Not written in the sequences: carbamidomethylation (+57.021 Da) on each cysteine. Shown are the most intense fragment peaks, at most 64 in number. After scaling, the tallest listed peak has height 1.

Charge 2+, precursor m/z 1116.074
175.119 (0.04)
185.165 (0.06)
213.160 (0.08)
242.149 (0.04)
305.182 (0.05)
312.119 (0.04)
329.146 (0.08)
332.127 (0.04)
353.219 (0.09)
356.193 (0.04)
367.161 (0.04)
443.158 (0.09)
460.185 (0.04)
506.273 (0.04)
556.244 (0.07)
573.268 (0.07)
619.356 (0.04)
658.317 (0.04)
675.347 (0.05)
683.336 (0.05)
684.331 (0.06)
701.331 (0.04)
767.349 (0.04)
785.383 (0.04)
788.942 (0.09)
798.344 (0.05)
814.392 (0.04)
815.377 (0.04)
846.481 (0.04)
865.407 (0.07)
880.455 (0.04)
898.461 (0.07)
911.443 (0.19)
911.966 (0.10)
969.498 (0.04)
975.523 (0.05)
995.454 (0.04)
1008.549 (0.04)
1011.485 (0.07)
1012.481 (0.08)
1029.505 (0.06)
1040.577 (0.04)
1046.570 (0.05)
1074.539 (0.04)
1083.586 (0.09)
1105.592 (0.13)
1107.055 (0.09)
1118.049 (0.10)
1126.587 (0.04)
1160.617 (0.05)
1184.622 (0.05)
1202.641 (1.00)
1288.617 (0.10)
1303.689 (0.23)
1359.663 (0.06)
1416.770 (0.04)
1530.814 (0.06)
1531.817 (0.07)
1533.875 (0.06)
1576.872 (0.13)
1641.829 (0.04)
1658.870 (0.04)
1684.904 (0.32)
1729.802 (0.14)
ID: QAEMLQNLTPPPSYAATIASK
Probability correct: 99%
Also possible: nothing close
Modified residues: none | Molecular formula: C98H159N25O32S | Theoretical neutral mass: 2230.1304 Da | Share of listed intensity explained: 49% | Source protein: Krueppel-like factor 5 (KLF5, Q13887) | Taxon: Homo sapiens | Measured neutral mass: 2230.133 Da
Peak identities: y12 (1202.641) | y13 (1303.689) | y11 (1105.592) | precursor-H2O++ (1107.055) | b4-NH3 (443.158) | b9-NH3 (1012.481) | b3 (329.146) | y15 iso1 (1531.817) | b5 (573.268) | b5-NH3 (556.244) | b9-H2O (1011.485) | b9 (1029.505) | y15 (1530.814) | y3 (305.182) | b7-NH3 (798.344) | y12-H2O (1184.622) | b6 (701.331) | LQN internal (356.193) | y14 (1416.770) | b7 (815.377) | y16 (1658.870) | b4 (460.185) | AEM internal (332.127) | LQ internal (242.149) | b3-NH3 (312.119)

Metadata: organism=Homo sapiens. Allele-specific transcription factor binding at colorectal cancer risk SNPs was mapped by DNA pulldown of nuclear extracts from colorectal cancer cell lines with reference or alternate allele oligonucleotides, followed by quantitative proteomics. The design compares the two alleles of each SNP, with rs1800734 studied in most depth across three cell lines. Recorded for this sample: strain: LoVo. The enzyme used for digestion was trypsin. The spectra were recorded with HCD fragmentation.